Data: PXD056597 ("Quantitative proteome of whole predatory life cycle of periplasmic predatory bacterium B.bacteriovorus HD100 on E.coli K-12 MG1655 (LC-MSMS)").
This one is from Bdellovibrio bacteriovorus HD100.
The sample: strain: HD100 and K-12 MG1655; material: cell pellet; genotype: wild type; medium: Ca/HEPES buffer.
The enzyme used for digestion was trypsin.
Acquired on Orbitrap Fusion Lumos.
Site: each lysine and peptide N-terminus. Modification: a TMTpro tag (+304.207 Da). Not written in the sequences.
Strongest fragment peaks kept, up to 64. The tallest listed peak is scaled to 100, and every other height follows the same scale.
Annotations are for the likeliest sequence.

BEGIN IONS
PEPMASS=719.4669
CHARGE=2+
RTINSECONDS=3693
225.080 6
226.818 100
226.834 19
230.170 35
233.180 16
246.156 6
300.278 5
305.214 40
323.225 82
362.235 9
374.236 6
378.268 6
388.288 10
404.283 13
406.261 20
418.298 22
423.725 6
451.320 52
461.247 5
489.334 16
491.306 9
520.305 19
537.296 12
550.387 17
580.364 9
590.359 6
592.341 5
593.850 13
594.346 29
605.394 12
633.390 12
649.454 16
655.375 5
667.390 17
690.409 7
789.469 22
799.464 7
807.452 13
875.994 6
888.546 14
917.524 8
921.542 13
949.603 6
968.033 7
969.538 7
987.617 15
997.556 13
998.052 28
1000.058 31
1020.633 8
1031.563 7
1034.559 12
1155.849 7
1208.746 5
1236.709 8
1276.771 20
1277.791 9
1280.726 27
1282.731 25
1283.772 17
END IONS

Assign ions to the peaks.
451.320 y1
550.387 y2
649.454 y3
949.603 y6
1020.633 y7
418.298 b1
489.334 b2
690.409 b4
789.469 b5
888.546 b6
987.617 b7
305.214 intact tag

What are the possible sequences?
#1 LASNVVVK: 99%

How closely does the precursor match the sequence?
Taking 719.4679 as the calculated m/z, the error equals -1.4 ppm.

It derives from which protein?
Probable transaldolase (tal, Q6MRM6), residues 76 to 83.

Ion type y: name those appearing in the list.
y1, y2, y3, y6 and y7.